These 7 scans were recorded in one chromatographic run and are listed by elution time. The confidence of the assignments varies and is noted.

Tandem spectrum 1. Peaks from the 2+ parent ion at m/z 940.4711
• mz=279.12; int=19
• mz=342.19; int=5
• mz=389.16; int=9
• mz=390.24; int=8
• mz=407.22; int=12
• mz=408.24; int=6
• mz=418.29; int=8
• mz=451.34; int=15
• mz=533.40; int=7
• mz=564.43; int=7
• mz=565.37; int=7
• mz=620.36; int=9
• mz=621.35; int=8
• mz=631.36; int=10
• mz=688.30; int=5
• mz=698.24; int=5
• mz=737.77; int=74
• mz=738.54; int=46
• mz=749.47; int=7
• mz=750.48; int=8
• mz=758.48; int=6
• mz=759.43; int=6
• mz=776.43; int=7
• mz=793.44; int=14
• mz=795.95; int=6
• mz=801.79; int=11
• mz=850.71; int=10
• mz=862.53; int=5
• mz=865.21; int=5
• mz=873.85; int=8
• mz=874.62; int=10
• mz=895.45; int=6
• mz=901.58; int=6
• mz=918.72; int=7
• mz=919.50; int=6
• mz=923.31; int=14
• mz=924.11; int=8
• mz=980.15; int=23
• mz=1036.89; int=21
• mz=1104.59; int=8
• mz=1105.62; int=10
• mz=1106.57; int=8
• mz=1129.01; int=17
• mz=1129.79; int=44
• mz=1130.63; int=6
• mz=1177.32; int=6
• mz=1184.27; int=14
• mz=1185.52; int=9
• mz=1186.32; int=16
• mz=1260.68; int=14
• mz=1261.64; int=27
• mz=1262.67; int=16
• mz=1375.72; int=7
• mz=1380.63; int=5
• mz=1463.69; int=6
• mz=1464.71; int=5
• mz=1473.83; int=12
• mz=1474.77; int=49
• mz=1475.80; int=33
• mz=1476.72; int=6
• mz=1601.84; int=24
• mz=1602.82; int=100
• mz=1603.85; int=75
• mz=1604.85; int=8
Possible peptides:
#1 (tmtpro)-LDPQC(cam)WGVNVQPY [probable, 90%]
Taxon: Homo sapiens
Explained peaks:
b11	1601.84
y2	279.12
b8	1260.68
b10	1473.83
y3	407.22
y5	620.36
y3-18	389.16
b6	1104.59
b1	418.29
b2	533.40
y7	776.43
b4	758.48
b5-17	901.58

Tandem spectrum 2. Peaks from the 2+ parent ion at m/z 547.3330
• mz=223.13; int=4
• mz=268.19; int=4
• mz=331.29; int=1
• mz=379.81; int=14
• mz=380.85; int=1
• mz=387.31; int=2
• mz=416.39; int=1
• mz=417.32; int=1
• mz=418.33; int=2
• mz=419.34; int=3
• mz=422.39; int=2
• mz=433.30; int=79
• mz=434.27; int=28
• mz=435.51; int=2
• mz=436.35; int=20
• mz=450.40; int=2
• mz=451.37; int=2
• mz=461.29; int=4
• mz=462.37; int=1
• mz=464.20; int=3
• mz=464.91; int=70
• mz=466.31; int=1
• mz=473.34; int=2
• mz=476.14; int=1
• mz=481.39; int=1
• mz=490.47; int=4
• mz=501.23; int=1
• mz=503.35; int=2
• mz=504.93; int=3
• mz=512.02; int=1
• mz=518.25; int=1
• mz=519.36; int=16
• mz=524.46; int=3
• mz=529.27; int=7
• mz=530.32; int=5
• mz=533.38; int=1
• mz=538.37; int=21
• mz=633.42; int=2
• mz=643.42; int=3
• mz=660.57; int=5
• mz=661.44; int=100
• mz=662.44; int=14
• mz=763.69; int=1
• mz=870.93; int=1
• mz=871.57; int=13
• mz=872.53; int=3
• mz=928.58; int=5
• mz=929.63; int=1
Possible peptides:
#1 (tmtpro)-GVSLPLGF [confident, 98%]
Taxon: Homo sapiens
Explained peaks:
b4	661.44
y4	433.30
y4 13C	434.27
precursor-18^2+	538.37
b4 13C	662.44
b6	871.57
b7	928.58
y2	223.13
b2	461.29
b6 13C	872.53
b4-18	643.42
b2 13C	462.37
b7 13C	929.63

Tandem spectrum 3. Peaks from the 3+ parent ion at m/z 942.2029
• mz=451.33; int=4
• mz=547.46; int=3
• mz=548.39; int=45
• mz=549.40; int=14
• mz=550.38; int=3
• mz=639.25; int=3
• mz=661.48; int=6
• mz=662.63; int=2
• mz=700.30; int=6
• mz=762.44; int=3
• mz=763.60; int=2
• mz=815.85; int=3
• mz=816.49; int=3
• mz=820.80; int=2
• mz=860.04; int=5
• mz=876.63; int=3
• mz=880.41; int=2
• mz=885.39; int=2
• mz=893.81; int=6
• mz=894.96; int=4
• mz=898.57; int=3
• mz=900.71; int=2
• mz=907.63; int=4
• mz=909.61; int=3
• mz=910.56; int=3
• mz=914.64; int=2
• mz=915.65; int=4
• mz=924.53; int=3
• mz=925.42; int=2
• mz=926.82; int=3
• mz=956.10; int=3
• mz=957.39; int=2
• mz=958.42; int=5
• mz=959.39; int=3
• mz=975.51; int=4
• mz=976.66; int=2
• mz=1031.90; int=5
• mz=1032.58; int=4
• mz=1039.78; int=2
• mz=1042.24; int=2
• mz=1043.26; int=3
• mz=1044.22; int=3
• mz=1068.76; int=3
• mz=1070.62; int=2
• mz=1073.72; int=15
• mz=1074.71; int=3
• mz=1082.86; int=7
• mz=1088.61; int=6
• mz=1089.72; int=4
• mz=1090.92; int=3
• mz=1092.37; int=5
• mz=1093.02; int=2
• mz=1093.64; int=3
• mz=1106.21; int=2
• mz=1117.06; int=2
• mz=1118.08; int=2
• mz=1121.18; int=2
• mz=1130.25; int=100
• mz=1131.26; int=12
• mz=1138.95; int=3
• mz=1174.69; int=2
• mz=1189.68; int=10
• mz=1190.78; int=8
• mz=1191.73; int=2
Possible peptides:
#1 (tmtpro)-LGC(cam)QIVLTPELEGAEFTLPK(tmtpro) at M+1 [confident, 99%]
Taxon: Homo sapiens
Explained peaks:
y2	548.39
y2 13C	549.40
b8	1189.68
b8 13C	1190.78
b7	1088.61
y3	661.48
b7 13C	1089.72
y1	451.33
b6	975.51
b5	876.63
y4	762.44
y5	909.61
b7-18	1070.62
b6 13C	976.66
y3 13C	662.63

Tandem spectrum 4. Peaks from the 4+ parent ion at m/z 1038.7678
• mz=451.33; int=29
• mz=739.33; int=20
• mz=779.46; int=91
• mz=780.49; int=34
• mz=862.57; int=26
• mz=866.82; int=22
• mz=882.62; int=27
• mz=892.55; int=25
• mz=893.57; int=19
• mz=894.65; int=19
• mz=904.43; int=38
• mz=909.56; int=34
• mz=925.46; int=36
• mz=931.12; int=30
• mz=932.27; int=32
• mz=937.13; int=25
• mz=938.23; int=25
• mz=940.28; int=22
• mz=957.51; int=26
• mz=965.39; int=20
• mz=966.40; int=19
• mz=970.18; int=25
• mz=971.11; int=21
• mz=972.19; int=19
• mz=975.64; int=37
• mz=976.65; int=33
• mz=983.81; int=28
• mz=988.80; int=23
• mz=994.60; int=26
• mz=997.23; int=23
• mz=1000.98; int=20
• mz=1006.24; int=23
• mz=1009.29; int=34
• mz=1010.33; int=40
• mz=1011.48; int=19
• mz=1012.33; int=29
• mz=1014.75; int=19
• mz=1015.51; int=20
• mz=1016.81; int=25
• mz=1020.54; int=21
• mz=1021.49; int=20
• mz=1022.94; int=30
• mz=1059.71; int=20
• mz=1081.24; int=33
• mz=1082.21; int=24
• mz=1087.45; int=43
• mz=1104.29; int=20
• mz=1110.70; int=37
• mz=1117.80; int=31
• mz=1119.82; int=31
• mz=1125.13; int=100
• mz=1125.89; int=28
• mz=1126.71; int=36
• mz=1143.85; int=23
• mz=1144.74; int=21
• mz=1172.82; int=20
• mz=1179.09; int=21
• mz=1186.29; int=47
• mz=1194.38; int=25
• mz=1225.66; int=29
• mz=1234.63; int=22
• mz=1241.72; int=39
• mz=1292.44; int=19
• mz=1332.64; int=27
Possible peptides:
#1 (tmtpro)-ELLDSLPM(ox)DAYTHGC(cam)ILHPELTVDSMIPAYATTR at M+1 [likely, 75%]
#2 (tmtpro)-ELLDSLPMDAYTHGC(cam)ILHPELTVDSM(ox)IPAYATTR at M+1 [unlikely, 10%]
The fragments leave the site open.
Taxon: Homo sapiens
Explained peaks (best match):
b27^3+	1125.13
y7	779.46
b26^3+	1087.45
y22^2+	1241.72
b13^2+	904.43
b6	975.64
y10	1110.70
b21^3+	909.56
y7 13C	780.49
y11	1225.66
b5	862.57
y8	892.55
b18^2+	1194.38
b24^3+	1014.75
y23^2+	1292.44

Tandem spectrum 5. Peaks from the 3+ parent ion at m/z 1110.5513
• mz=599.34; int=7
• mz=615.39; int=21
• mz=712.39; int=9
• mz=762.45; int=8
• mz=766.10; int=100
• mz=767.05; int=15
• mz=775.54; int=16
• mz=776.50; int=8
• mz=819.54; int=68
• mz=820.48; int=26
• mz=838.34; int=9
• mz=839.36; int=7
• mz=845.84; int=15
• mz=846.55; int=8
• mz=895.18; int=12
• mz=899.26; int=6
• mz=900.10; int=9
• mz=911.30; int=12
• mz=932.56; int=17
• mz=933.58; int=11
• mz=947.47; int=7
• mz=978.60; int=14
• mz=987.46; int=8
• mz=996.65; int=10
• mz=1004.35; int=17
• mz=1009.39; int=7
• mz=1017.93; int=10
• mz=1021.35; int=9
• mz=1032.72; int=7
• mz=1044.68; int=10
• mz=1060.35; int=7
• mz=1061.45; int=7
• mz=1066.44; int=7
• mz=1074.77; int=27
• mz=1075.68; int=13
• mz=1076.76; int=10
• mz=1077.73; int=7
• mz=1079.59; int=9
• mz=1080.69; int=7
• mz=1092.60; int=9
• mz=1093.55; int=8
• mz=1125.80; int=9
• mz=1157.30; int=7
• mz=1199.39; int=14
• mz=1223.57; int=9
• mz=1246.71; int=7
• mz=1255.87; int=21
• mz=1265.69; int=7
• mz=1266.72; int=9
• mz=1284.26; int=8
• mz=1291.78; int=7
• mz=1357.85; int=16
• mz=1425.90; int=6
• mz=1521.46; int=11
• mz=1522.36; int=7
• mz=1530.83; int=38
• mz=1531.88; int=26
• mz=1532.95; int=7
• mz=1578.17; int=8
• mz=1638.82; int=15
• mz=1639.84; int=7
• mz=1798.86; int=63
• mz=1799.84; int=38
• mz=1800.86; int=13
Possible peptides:
#1 (tmtpro)-IIMIGDGATDM(ox)EAC(cam)PPADAFIGFGGNVIR at M+1 [confident, 99%]
Taxon: Homo sapiens
Explained peaks:
y15^2+	766.10
y8	819.54
b14	1798.86
y15	1530.83
b14 13C	1799.84
y8 13C	820.48
y15 13C	1531.88
y6	615.39
b21^2+	1255.87
y9	932.56
b4	775.54
b23^2+	1357.85
b13	1638.82
y16^2+	845.84
b20^2+	1199.39
b27^2+	1521.46
y9 13C	933.58
b14^2+	900.10
y10	1079.59
b19^2+	1125.80
b22^2+	1284.26
b4 13C	776.50
y7	762.45
b13 13C	1639.84
b21-18^2+	1246.71
b17^2+	1032.72
b6	947.47
y12	1265.69
b10	1291.78
y10 13C	1080.69

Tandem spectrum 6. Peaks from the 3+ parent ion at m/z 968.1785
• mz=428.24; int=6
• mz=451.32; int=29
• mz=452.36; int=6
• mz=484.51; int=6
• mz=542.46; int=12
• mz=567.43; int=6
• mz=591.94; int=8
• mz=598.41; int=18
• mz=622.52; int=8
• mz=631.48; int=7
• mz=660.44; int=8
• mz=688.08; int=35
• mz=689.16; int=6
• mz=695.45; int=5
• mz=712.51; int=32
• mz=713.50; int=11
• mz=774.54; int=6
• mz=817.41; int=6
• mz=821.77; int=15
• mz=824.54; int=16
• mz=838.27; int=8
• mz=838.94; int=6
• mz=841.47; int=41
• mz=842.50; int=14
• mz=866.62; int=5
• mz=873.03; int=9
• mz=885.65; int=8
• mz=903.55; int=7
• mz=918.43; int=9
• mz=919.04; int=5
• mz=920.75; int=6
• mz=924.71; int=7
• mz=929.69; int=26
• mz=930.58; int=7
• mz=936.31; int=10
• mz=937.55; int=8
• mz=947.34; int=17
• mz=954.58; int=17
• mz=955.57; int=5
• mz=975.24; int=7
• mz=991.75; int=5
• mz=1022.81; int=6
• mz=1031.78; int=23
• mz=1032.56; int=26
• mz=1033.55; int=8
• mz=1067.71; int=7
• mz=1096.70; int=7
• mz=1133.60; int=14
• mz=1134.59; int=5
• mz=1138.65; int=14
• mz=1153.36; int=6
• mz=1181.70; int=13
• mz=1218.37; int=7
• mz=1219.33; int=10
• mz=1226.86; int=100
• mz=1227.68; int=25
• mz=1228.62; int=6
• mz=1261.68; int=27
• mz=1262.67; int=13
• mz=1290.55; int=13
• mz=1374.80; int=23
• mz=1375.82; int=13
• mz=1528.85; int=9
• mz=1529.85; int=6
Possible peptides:
#1 (tmtpro)-LLENEETQIN(-nh3)GFC(cam)IIENFK(tmtpro) [likely, 65%]
Explained peaks:
b18^2+	1226.86
y4	841.47
b9^2+	688.08
y3	712.51
y1	451.32
b8	1261.68
b6	1032.56
y7	1227.68
y8 or b9	1374.80
b15^2+	1031.78
y2	598.41
y5	954.58
y4-17	824.54
y11^2+	821.77
b7	1133.60
y4 13C	842.50
b8 13C	1262.67
y3 13C	713.50
y13^2+	936.31
y10 or b11	1528.85
b13^2+	918.43
b6 13C	1033.55
b3	660.44
b14^2+	975.24
b5	903.55
y6	1067.71
y1 13C	452.36
b4	774.54
y7 13C	1228.62
y5 13C	955.57
b7 13C	1134.59
y3-17	695.45

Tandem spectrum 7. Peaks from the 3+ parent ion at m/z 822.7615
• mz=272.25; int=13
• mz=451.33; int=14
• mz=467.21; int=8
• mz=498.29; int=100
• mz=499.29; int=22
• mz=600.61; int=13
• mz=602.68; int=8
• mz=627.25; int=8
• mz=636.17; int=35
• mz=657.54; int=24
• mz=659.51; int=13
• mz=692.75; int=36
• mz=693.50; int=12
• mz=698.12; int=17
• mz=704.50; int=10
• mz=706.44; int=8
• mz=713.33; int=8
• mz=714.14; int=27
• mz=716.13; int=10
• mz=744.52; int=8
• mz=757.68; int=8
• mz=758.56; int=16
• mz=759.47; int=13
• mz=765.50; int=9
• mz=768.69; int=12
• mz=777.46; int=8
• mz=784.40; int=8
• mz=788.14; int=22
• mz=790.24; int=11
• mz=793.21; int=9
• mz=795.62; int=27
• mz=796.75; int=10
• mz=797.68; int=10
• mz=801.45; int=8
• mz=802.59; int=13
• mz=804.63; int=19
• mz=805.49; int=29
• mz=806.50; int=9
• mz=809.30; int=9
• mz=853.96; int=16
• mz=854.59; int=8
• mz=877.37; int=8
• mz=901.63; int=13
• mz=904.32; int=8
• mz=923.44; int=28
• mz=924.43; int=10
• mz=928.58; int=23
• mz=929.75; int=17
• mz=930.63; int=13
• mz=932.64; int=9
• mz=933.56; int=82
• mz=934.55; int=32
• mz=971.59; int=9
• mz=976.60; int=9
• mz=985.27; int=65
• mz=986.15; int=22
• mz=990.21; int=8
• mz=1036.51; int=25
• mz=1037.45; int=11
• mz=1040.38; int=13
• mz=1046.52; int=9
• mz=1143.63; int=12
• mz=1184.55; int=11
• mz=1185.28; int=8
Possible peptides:
#1 (tmtpro)-SAGWNIPIGLLYC(triox)DLPEPR [unlikely, 35%]
Explained peaks:
y4	498.29
b6	933.56
b15^2+	985.27
b6 13C	934.55
b11^2+	714.14
b12^2+	795.62
b10^2+	657.54
b14^2+	928.58
y4 13C	499.29
y2	272.25
y8	1040.38
b8	1143.63
b6^2+	467.21
y7	877.37
b4	706.44

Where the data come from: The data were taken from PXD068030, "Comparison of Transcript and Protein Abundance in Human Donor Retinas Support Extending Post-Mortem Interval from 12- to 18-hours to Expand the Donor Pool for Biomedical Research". Sample organism: Homo sapiens. The sample: material: retina (macular punch inferior to fovea); mixed in multiplex: post-mortem interval 12 h and 18 h, 7 donors; fraction: high pH fraction 29% acetonitrile. Protein cleavage by trypsin. How were the spectra acquired? On Orbitrap Eclipse, using CID. Expect fragment mass errors of up to 0.5 m/z.